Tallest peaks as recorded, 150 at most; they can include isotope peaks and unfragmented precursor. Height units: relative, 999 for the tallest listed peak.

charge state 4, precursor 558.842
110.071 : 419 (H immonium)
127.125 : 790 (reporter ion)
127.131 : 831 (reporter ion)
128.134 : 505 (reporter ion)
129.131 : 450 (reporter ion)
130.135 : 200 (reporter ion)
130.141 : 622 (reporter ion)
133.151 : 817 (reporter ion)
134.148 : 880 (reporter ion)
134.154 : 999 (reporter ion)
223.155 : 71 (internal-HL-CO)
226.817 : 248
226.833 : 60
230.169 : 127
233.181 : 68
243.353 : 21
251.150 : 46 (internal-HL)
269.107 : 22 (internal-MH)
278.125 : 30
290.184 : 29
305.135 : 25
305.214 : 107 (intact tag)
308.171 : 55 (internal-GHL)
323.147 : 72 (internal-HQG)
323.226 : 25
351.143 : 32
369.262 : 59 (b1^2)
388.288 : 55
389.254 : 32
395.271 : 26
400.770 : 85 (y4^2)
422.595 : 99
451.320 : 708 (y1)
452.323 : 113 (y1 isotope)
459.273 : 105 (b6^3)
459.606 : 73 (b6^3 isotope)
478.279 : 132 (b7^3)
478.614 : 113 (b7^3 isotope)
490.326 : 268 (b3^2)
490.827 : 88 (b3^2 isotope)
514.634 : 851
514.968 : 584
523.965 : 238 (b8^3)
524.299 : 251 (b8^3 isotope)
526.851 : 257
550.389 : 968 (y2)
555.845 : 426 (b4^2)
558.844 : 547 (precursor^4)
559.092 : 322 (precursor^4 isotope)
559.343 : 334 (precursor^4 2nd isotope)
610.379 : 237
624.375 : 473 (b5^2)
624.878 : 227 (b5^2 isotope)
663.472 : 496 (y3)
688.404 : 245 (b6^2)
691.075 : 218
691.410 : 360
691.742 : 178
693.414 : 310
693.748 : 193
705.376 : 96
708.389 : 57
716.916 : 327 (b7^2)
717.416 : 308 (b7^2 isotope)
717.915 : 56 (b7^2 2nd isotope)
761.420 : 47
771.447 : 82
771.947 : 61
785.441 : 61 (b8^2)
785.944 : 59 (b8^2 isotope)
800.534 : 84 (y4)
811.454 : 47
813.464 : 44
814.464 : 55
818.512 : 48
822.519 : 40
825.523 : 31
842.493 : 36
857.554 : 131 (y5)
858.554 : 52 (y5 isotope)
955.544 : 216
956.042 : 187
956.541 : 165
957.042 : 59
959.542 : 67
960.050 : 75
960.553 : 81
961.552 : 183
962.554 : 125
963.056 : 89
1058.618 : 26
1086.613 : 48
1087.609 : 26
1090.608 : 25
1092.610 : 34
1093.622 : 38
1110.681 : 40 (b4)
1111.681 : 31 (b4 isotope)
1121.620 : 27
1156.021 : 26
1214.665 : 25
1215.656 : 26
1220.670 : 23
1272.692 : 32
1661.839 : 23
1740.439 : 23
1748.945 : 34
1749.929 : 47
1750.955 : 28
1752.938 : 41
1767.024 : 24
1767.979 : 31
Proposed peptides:
  (+304.21)-K(+304.21)LEMHQGHLVK(+304.21): high
PTMs: a TMTpro tag on the N-terminus, a TMTpro tag on K1 and a TMTpro tag on K11
Formula: C82[13C]21H173N21[15N]6O24S
Matched intensity: 69%
Backbone bonds with an ion: 9 of 10
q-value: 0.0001
Order not shown by the fragments: L2-E3

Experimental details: Enzymatic digestion was performed using trypsin. Acquisition was done on Orbitrap Fusion Lumos.